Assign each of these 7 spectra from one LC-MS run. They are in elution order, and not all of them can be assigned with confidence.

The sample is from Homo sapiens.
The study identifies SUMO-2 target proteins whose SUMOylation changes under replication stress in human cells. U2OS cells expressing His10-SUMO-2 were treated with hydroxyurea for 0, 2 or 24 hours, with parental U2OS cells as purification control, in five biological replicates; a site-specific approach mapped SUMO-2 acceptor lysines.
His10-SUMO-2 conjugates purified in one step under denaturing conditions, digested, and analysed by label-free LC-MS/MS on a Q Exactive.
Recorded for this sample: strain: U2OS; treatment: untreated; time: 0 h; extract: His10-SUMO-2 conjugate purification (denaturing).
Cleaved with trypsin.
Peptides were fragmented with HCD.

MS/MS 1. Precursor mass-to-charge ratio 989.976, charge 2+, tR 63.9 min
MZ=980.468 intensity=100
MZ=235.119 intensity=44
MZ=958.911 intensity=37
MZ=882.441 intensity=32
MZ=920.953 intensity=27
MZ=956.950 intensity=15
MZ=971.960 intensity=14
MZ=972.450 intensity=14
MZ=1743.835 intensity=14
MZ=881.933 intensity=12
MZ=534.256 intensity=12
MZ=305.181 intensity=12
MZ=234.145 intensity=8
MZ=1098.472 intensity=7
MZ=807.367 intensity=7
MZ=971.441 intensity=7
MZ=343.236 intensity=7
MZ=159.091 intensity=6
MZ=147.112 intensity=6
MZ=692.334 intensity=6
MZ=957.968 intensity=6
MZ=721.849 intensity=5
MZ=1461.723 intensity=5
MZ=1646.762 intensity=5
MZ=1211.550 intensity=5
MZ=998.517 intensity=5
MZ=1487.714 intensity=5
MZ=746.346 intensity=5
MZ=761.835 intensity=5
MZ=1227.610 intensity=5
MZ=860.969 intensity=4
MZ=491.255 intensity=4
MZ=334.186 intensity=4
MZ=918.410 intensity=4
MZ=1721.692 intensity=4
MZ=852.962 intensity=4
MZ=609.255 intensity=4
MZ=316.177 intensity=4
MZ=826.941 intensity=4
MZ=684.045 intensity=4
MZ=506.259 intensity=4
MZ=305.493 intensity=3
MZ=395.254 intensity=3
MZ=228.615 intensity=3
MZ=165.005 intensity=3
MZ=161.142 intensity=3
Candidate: HPVTGQFLYQDSNWASK as its M+1 isotope
Match probability: 90%
Elemental formula: C90H128N24O27
Calculated mass: 1976.9381 Da
Backbone bonds with an ion: 11 of 16
Peak annotations:
ion	m/z
precursor-H2O(2+)	980.468
b2	235.119
y16(2+)	920.953
y15	1743.835
y3	305.181
y2	234.145
y9	1098.472
y7	807.367
immonium W	159.091
y1	147.112
y6	692.334
y10	1211.550
b13	1487.714
y4	491.255
b3	334.186
y8-NH3	918.410
b3-H2O	316.177

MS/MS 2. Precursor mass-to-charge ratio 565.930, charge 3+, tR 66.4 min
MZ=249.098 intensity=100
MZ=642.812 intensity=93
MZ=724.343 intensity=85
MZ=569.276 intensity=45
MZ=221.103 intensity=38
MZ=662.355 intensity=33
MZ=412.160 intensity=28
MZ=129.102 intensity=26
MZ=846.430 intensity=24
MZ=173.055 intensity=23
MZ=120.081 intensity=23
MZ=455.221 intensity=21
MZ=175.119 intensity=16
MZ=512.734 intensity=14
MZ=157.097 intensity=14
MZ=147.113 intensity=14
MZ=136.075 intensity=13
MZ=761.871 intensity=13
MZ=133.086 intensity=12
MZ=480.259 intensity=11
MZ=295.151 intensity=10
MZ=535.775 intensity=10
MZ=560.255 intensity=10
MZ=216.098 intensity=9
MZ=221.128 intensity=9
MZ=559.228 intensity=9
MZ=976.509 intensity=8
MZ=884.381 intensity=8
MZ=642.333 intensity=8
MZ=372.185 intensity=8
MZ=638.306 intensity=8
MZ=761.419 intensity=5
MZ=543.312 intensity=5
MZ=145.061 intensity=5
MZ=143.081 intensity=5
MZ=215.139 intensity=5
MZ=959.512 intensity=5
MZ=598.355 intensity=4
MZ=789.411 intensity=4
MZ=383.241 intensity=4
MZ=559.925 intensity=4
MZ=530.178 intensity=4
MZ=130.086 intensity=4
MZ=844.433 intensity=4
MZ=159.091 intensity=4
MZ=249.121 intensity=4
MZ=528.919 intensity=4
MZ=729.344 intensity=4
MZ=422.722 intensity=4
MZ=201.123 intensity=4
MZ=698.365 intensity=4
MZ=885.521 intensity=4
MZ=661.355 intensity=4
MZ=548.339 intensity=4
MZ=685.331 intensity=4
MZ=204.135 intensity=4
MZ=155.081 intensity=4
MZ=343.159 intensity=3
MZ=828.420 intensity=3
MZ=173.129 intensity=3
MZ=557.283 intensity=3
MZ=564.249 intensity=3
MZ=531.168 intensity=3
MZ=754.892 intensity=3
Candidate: [-17.0265]-QHYFIDRDGQMFR
Match probability: 99%
Elemental formula: C76H106N22O21S
Calculated mass: 1694.7624 Da
Backbone bonds with an ion: 8 of 12
Peak annotations:
ion	m/z
b2	249.098
y10(2+)	642.812
y11(2+)	724.343
y9(2+)	569.276
a2	221.103
b3	412.160
int DG	173.055
immonium F	120.081
y7(2+)	455.221
y1	175.119
y8(2+)	512.734
immonium Y	136.075
precursor-NH3(3+)	560.255
b4	559.228
y5	638.306
int DG-CO	145.061
precursor-H2O(3+)	559.925
y12(3+)	528.919

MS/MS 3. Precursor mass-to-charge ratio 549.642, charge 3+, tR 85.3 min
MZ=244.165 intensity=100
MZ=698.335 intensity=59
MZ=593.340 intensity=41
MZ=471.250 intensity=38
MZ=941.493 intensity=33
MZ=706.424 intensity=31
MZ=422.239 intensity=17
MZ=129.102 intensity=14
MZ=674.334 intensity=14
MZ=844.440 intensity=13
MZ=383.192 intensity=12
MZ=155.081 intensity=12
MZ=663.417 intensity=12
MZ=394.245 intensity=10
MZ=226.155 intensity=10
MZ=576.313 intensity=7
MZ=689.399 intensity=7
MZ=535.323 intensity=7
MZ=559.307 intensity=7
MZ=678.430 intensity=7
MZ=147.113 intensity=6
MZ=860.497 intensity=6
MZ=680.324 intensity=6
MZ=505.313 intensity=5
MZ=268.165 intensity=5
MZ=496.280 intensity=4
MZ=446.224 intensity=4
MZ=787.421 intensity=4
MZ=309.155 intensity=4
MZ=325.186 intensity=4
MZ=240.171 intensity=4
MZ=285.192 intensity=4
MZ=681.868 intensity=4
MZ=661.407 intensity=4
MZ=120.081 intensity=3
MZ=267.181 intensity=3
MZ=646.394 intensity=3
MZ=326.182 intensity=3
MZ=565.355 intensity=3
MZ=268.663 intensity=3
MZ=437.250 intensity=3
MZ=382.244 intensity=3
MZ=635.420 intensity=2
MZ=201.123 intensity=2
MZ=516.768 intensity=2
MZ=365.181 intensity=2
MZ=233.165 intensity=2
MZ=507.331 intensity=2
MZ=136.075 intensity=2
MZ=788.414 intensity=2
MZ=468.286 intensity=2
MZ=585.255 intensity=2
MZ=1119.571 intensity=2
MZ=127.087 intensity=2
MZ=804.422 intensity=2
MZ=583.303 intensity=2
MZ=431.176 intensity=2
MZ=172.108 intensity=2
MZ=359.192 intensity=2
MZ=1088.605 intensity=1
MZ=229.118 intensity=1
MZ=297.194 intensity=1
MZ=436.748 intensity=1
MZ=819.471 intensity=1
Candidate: [+43.0058]-KLPPGGIPGIDLSDPK
Match probability: 70%
Alternative assignments: [+43.0058]-KLPPGGLPGIDLSDPK (prob. 25%)
Peak annotations, taking the likeliest candidate:
ion	m/z
y2	244.165
b6	593.340
y9(2+)	471.250
y9	941.493
b7	706.424
b9-NH3(2+)	422.239
y1-H2O	129.102
y6	674.334
y8	844.440
int PGID	383.192
int PG	155.081
y2-H2O	226.155
b6-NH3	576.313
b7-NH3	689.399
y5	559.307
a7	678.430
y1	147.113
b9	860.497
b2-NH3	268.165
int PGIDL	496.280
y4	446.224
y7	787.421
int PPGG	309.155
int PGGI	325.186
b2	285.192
y14(2+)	681.868
b2-H2O	267.181
b5(2+)	268.663
b3	382.244
int LS	201.123
int PG-CO	127.087
int PGIDLS	583.303
int DLSD	431.176
b1	172.108
y3	359.192
b11	1088.605
int ID	229.118

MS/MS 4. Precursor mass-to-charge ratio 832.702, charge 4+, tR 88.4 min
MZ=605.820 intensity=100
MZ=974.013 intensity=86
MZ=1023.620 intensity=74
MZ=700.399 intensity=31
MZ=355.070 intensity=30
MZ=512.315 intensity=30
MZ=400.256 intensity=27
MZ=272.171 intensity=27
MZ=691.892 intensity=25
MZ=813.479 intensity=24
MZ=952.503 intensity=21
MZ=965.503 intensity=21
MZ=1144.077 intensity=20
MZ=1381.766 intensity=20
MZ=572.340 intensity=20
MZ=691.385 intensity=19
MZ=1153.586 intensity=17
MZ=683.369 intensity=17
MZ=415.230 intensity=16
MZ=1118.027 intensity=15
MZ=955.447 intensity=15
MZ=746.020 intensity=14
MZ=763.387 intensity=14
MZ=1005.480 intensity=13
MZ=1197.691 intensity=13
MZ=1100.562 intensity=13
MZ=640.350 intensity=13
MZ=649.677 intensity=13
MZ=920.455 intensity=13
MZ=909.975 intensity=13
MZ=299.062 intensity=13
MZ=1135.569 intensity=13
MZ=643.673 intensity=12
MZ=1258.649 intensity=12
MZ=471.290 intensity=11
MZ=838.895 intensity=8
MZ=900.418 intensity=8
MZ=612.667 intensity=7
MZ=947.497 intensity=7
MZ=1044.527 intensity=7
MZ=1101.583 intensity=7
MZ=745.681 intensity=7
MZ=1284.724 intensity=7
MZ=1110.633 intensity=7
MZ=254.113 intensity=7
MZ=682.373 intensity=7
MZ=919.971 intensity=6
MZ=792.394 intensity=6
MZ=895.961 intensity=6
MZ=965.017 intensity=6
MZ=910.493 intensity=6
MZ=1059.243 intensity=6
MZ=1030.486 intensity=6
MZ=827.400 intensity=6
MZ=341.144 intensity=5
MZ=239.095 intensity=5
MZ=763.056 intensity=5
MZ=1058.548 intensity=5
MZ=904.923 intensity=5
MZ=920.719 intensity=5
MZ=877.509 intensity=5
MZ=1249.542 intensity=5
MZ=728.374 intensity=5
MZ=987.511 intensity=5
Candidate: [+43.0058]-LGGEAAHLPHLRPLPESQPSSSPLLQTAPGVK
Match probability: 90%
Elemental formula: C147H239N43O45
Calculated mass: 3326.7735 Da
Backbone bonds with an ion: 12 of 31
Peak annotations:
ion	m/z
b18(2+)	974.013
y10	1023.620
y7	700.399
y10(2+)	512.315
y4	400.256
y14(2+) iso1	691.892
y8	813.479
b18-NH3(2+)	965.503
b22-H2O(2+)	1144.077
y14	1381.766
y6	572.340
y14(2+)	691.385
y7-NH3	683.369
y12	1197.691
b21-H2O(2+)	1100.562
b18(3+)	649.677
b17(2+)	909.975
y5	471.290
y13	1284.724
y11	1110.633
y14-H2O(2+)	682.373
b8	792.394
b18-H2O(2+)	965.017

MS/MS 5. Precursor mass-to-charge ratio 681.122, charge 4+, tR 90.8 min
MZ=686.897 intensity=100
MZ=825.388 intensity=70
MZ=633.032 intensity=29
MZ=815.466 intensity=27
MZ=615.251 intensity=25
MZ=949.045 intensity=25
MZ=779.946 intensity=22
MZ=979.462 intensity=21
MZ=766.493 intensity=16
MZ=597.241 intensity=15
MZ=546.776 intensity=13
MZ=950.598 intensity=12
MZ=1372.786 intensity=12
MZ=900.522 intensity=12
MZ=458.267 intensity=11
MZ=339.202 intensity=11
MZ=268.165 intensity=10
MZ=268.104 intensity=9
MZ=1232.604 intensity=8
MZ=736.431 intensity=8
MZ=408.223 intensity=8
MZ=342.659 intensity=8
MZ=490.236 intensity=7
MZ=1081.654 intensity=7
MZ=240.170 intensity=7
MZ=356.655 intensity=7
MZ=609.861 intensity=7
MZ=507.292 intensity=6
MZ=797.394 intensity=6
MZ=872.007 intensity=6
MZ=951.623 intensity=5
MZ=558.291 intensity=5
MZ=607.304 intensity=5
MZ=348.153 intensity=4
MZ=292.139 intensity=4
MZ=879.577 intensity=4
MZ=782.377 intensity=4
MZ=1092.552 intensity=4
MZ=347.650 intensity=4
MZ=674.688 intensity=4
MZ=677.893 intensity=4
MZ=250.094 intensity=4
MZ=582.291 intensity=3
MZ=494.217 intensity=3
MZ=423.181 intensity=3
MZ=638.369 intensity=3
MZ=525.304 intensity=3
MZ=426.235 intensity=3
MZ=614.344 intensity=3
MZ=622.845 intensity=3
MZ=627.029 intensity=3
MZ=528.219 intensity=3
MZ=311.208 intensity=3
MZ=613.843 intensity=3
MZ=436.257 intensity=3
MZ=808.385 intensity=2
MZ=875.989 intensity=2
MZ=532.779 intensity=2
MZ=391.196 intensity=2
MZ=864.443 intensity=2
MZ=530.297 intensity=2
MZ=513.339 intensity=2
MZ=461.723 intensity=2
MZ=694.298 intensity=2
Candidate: [+43.0058]-SHPYSPLPGLASVPGHMALPRPGVIK
Match probability: 99%
Elemental formula: C124H197N35O32S
Calculated mass: 2720.4585 Da
Backbone bonds with an ion: 17 of 25
Peak annotations:
ion	m/z
y13(2+)	686.897
b7	825.388
y19(3+)	633.032
y16(2+)	815.466
b5	615.251
y19(2+)	949.045
y15(2+)	779.946
b9	979.462
y7	766.493
b5-H2O	597.241
b10(2+)	546.776
y13	1372.786
y18(2+)	900.522
y13(3+)	458.267
int PGLA	339.202
int LPG	268.165
b2	268.104
b12-H2O	1232.604
y14(2+)	736.431
b9(2+)	490.236
y10	1081.654
b6(2+)	356.655
y11(2+)	609.861
a7	797.394
y17(2+)	872.007
int PYSPL	558.291
int PGHMAL	607.304
int PYS	348.153
int PGH	292.139
y8	879.577
b10	1092.552
b6-H2O(2+)	347.650
b2-H2O	250.094
b11(2+)	582.291
int PGHMA	494.217
int PGHM	423.181
y12(2+)	638.369
int PGLASV	525.304
int PGLAS	426.235
y24(4+)	614.344
b4	528.219
y5	513.339
b8(2+)	461.723
b6-H2O	694.298

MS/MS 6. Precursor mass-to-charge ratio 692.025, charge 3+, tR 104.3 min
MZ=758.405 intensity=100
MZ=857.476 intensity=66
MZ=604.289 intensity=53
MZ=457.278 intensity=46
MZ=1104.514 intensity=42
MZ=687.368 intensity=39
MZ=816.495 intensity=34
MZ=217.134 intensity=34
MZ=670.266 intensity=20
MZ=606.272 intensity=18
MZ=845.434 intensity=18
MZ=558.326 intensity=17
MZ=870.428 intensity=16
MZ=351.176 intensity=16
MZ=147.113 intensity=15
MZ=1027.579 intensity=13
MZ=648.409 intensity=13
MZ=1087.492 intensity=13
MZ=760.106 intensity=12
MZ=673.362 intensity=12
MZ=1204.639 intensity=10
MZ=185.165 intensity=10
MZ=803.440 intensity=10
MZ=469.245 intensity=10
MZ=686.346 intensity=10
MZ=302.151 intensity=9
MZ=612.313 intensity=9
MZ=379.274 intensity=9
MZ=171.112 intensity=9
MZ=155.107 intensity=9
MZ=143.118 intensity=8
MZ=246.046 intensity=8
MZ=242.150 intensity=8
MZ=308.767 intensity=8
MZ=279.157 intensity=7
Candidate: DGNQVWLYAGIVAETPNVK
Match probability: 90%
Elemental formula: C94H144N24O29
Calculated mass: 2073.0531 Da
Backbone bonds with an ion: 8 of 18
Peak annotations:
ion	m/z
y7	758.405
y8	857.476
y4	457.278
b10	1104.514
y6	687.368
y5	558.326
y1	147.113
y10	1027.579
b10-NH3	1087.492
precursor-NH3(3+)	686.346
int GI	171.112
int GI-CO	143.118
int AGI	242.150

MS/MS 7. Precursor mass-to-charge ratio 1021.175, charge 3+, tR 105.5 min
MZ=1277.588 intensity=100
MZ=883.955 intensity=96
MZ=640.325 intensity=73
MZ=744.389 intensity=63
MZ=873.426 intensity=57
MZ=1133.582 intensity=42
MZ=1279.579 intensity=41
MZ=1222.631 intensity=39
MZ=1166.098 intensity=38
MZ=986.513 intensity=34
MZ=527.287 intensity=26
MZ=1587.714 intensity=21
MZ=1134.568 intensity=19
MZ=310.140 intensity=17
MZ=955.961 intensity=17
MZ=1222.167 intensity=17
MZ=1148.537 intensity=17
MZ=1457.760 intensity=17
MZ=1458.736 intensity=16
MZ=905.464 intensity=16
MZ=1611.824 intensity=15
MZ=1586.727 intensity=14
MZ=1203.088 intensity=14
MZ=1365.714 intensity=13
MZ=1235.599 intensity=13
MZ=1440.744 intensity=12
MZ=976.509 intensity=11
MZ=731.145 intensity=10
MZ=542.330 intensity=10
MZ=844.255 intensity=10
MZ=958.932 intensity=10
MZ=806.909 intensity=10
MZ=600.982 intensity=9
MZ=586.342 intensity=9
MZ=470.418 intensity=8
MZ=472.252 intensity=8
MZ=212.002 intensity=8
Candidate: QVC[+57.0215]RLPPAAGDEPPDPNLFIEPITEER as its M+1 isotope
Match probability: 60%
Peak annotations:
ion	m/z
b12-NH3	1277.588
y15(2+)	883.955
b5-NH3	640.325
y6	744.389
y7	873.426
y9	1133.582
y8	986.513
int PPD	310.140
b18-NH3(2+)	955.961
y12	1457.760
b8-NH3	905.464
b15-NH3	1586.727
y12-NH3	1440.744
b9-NH3	976.509
int PNLF	472.252